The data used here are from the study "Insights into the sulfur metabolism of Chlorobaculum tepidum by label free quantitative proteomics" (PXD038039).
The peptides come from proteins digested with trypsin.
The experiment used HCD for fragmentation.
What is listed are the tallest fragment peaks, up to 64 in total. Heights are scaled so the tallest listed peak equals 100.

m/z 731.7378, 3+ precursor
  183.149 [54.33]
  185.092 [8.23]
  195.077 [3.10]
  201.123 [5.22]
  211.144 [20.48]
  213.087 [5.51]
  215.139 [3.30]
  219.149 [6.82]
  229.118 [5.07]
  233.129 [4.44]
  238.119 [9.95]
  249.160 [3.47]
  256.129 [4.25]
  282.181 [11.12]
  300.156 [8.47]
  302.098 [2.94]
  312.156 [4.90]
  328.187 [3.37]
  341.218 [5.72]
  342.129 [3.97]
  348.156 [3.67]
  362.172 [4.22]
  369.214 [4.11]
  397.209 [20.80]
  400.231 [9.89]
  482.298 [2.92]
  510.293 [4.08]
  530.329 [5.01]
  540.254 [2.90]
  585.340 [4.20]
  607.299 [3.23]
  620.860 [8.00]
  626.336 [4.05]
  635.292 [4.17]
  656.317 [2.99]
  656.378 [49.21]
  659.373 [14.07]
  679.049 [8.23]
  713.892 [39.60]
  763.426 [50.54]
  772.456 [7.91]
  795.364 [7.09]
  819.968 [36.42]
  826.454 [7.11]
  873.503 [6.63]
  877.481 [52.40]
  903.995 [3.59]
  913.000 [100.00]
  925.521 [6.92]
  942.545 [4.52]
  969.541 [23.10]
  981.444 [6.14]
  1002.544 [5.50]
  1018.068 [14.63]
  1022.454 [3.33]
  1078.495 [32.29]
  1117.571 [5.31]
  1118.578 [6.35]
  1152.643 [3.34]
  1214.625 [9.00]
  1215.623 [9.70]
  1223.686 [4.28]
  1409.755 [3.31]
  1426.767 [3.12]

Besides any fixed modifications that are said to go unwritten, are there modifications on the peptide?
Negative.

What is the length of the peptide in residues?
A total of 22 residues.

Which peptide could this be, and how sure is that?
ASPIADLVDAANIVSLSRPGAR (99%)

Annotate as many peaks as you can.
- 400.231: y4
- 942.545: y9
- 585.340: y11++
- 620.860: y12++
- 656.378: y13++
- 1426.767: y14
- 713.892: y14++
- 763.426: y15++
- 819.968: y16++
- 877.481: y17++
- 913.000: y18++
- 969.541: y19++
- 1018.068: y20++
- 679.049: y20+++
- 256.129: b3
- 369.214: b4
- 626.336: y6-NH3
- 826.454: y8-NH3
- 925.521: y9-NH3
- 1152.643: y11-NH3
- 1223.686: y12-NH3
- 1409.755: y14-NH3
- 903.995: y18-H2O++
- 238.119: b3-H2O
- 341.218: a4
- 183.149: internal PI-CO
- 185.092: internal SP
- 201.123: internal SL
- 211.144: internal PI
- 229.118: internal DL
- 282.181: internal PIA
- 300.156: internal IAD
- 328.187: internal DLV
- 397.209: internal PIAD
- 510.293: internal PIADL